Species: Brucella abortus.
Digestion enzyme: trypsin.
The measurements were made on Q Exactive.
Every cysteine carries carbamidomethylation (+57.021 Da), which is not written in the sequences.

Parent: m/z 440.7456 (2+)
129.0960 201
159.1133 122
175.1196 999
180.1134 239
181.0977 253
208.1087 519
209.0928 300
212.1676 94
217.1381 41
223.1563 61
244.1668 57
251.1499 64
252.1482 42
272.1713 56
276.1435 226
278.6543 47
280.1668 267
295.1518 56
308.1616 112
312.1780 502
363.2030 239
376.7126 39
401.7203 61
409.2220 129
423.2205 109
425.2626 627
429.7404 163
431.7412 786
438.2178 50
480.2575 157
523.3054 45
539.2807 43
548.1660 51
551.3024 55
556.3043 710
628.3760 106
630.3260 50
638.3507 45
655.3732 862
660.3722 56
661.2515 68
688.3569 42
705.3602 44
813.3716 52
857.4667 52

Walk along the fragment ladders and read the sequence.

The neutral mass calculated from the precursor m/z 440.7456 and charge 2+ is 879.477 Da.

From a start of water plus a proton (19.018), the y ions read from the C-terminal end:
y1 175.1196: +156.1018 = R
y2 312.1780: +137.0584 = H
y3 425.2626: +113.0846 = L/I
y4 556.3043: +131.0417 = M
y5 655.3732: +99.0689 = V
Delta (MH+ - last y): 225.11 = a gap, perhaps P + Q

These singly charged ions give only part of the sequence: [gap 225.11]VMLHR. Each L may be isoleucine.

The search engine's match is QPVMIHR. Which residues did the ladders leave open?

QP accounts for the 225.11 gap (calc. 225.111).
Its calculated mass is 879.475 Da, and the precursor gives 879.477.

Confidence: firm, 99%
Fragment annotation: 175.12 -> y1, 208.11 -> b2-H2O, 209.09 -> b2-NH3, 223.16 -> int IH-CO, 251.15 -> int IH, 278.65 -> y4^2, 295.15 -> y2-NH3, 308.16 -> b3-NH3, 312.18 -> y2, 376.71 -> y6^2, 425.26 -> y3, 431.74 -> p-H2O^2, 438.22 -> b4-H2O, 539.28 -> y4-NH3, 551.30 -> b5-H2O, 556.30 -> y4, 638.35 -> y5-NH3, 655.37 -> y5, 688.36 -> b6-H2O